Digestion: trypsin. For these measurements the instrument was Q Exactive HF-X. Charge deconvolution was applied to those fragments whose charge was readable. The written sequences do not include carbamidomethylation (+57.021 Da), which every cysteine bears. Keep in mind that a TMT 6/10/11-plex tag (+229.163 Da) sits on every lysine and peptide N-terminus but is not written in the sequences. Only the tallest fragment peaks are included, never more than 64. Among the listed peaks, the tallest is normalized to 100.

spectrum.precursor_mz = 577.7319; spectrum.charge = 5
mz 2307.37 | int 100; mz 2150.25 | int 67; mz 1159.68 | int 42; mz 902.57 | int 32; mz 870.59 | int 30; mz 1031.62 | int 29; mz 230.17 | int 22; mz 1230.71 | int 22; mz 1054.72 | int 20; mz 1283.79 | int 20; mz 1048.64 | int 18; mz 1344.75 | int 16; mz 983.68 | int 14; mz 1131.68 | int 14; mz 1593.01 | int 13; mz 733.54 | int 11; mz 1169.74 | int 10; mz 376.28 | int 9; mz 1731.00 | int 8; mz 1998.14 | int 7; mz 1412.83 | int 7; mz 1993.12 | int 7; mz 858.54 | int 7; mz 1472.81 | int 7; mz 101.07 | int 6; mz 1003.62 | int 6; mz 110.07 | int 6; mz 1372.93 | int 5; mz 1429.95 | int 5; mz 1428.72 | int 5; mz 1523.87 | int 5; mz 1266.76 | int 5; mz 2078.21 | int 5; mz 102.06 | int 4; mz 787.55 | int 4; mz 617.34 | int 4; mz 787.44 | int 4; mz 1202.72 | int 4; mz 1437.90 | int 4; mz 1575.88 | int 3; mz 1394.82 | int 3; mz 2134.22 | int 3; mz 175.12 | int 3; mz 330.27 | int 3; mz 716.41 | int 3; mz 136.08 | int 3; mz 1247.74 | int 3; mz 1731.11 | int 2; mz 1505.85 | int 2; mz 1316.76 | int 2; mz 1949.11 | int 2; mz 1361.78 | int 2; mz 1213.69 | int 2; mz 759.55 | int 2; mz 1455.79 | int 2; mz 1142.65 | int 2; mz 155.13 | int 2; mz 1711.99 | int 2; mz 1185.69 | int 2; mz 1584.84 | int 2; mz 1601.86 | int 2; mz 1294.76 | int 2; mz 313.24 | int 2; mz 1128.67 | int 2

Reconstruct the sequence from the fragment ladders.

Converting the precursor at m/z 577.7319 (5+) to neutral mass gives 2883.623 Da.

y ions, from the C-terminus, starting at water plus a proton (19.018):
y1 376.28: +357.26 = K(+229.16)
y2 733.54: +357.26 = K(+229.16)
y3 870.59: +137.05 = H
y4 983.68: +113.09 = L/I
y5 1054.72: +71.04 = A
y6 1169.74: +115.02 = D
y7 1283.79: +114.05 = N
y8 1412.83: +129.04 = E
Beyond the last y ion, up to the whole peptide (MH+): 1471.80 = a gap that this step does not resolve

b ladder as read from the N-terminus, with a proton (1.007) as the base:
b ion 787.55: +786.54 = a gap that this step does not resolve
b ion 902.57: +115.02 = D
b ion 1031.62: +129.05 = E
b ion 1159.68: +128.06 = Q
b ion 1230.71: +71.03 = A
b ion 1344.75: +114.04 = N
b ion 1472.81: +128.06 = Q
b ion 1601.86: +129.05 = E

These singly charged ions give only part of the sequence: (786.54 Da)DEQANQENDALHKK. L is written for L/I.

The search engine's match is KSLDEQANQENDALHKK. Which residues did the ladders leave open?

786.54 = [TMT6plex]-K[TMT6plex]SL (calculated 786.537)
Peptide mass: 2883.623 Da (calculated).

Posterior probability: 99%
Identified fragments:
mz,ion
376.28,y1
733.54,y2
870.59,y3
983.68,y4
1054.72,y5
1169.74,y6
1283.79,y7
1412.83,y8
787.55,b3
902.57,b4
1031.62,b5
1159.68,b6
1230.71,b7
1344.75,b8
1472.81,b9
1601.86,b10
1266.76,y7-NH3
1394.82,y8-H2O
1523.87,y9-NH3
1142.65,b6-NH3
1213.69,b7-NH3
1455.79,b9-NH3
1584.84,b10-NH3
759.55,a3
1003.62,a5
1131.68,a6
1202.72,a7
1316.76,a8
101.07,immonium Q
102.06,immonium E
110.07,immonium H
230.17,cleaved tag